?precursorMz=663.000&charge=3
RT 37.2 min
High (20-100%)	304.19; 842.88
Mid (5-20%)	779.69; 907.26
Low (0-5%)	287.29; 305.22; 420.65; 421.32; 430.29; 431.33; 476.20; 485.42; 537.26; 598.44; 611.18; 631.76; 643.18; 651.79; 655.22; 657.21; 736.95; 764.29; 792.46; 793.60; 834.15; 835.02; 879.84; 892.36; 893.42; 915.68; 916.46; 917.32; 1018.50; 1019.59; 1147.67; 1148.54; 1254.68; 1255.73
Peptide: [TMT6plex]-AEPQHPEEPARPDER, high
Elemental formula: C81[13C]4H132N25[15N]O29 | Calculated monoisotopic mass: 1985.9758 Da | Backbone bonds with an ion: 5 of 14 | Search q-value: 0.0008 | From protein: PPM-type phosphatase domain-containing protein (PAPYR_430, A0ABQ8UVP2) | Residues: 469-483 | Taxon: Paratrimastix pyriformis | Observed mass: 1985.978 Da | Order not fixed by the main ion series: A1-E2, P3-H5, P6-E7, E8-D13
Matched peaks: y2 at 304.19, b2 at 430.29, b2 M+1 at 431.33, y8^2+ at 485.42, y10^2+ at 598.44, prec-H2O^3+ at 657.21, y13^2+ at 779.69, b5 at 792.46, b13^2+ at 842.88, b14^2+ at 907.26, b7 at 1018.50

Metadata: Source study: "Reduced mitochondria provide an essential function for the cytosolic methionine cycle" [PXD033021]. Sample origin: Paratrimastix pyriformis. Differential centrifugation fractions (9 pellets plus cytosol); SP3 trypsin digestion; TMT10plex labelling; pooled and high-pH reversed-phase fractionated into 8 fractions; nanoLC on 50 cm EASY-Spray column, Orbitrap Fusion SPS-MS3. Recorded for this sample: material: cells; tmt channels: differential centrifugation subcellular fractions (LOPIT). Protease used: trypsin. Spectra from Orbitrap Fusion, fragmentation method CID. MS2 resolution: low (0.5 m/z tolerance).